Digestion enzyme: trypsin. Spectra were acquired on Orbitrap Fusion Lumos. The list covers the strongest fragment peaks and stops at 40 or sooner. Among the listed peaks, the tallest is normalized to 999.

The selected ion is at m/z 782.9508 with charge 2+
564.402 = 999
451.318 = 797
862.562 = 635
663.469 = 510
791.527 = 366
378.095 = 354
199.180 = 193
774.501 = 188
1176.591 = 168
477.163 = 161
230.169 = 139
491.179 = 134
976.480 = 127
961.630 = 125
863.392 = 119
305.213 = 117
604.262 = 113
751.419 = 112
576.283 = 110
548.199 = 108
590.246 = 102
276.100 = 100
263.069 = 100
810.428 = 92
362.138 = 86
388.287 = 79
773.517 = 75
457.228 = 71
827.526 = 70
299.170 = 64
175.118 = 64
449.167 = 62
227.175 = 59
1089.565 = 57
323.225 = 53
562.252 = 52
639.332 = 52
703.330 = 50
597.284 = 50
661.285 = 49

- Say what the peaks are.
    451.32 y1 +K[TMTpro]
  564.40 y2 +L
  663.47 y3 +V
  791.53 y4 +Q
  862.56 y5 +A
  961.63 y6 +V
  227.18 b2 +LI
  457.23 b4 +DD
  604.26 b5 +M[Oxidation]
  703.33 b6 +V
  773.52 y4-H2O
  774.50 y4-NH3
  639.33 b6-CH4SO
  199.18 a2
  263.07 internal DM[Oxidation]
  299.17 internal VAQ
  362.14 internal DM[Oxidation]V
  378.10 internal DDM[Oxidation]
  477.16 internal DDM[Oxidation]V
  491.18 internal IDDM[Oxidation]
  305.21 tag ion

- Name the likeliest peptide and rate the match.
  LIDDM[Oxidation]VAQVLK[TMTpro], 0.99

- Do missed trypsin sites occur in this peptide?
  The peptide contains none.

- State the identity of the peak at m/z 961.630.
  m/z 961.630: y6, the last 6 residues (VAQVLK), charge 1+.

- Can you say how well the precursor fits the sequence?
  With a calculated m/z of 782.9506, the error comes to +0.2 ppm.